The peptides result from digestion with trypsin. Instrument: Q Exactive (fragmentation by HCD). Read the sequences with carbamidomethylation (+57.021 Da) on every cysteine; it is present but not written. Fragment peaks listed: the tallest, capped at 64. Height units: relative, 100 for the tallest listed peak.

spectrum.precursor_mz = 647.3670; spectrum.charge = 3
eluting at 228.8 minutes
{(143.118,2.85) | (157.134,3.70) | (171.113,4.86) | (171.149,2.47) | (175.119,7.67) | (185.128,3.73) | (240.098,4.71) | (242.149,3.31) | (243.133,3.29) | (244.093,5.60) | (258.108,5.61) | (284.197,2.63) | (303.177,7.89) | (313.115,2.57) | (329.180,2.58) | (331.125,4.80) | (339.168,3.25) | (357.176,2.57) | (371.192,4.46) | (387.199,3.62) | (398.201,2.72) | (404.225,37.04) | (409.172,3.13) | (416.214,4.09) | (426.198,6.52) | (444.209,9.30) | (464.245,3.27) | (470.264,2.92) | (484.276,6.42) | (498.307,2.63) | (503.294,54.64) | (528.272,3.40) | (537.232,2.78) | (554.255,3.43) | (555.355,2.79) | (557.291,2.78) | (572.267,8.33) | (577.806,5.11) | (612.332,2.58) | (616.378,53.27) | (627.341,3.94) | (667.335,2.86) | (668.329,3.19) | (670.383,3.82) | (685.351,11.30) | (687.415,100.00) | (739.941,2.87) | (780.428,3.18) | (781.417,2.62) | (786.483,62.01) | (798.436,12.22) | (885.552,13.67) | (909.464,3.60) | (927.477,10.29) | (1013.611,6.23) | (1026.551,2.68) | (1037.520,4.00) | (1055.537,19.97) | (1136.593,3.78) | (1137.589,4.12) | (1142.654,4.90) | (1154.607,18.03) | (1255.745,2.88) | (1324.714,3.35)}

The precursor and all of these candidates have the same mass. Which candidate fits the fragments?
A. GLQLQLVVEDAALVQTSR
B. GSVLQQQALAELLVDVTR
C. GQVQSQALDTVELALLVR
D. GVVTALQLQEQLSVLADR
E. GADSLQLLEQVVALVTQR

E, that is, GADSLQLLEQVVALVTQR. The b and y ion matches total 2 for A, 1 for B, 1 for C, 1 for D and 21 for E.

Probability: 99%
Fragment matches: 143.118 internal VA-CO; 157.134 internal AL-CO; 171.113 internal VA; 175.119 y1; 185.128 internal AL; 240.098 internal EQ-H2O; 242.149 internal LQ; 243.133 internal LE; 244.093 b3; 258.108 internal EQ; 284.197 internal VAL; 303.177 y2; 313.115 b4-H2O; 329.180 internal SLQ; 331.125 b4; 339.168 internal EQV-H2O; 357.176 internal EQV; 371.192 internal LEQ; 387.199 y3-NH3; 404.225 y3; 416.214 a5; 426.198 b5-H2O; 444.209 b5; 470.264 internal LEQV; 484.276 internal QLLE; 498.307 y9-H2O++; 503.294 y4; 554.255 b6-H2O; 572.267 b6; 616.378 y5; 667.335 b7-H2O; 668.329 b7-NH3; 670.383 y6-NH3; 685.351 b7; 687.415 y6; 739.941 y13-H2O++; 780.428 b8-H2O; 781.417 b8-NH3; 786.483 y7; 798.436 b8; 885.552 y8; 909.464 b9-H2O; 927.477 b9; 1013.611 y9; 1037.520 b10-H2O; 1055.537 b10; 1136.593 b11-H2O; 1137.589 b11-NH3; 1142.654 y10; 1154.607 b11; 1255.745 y11; 1324.714 b13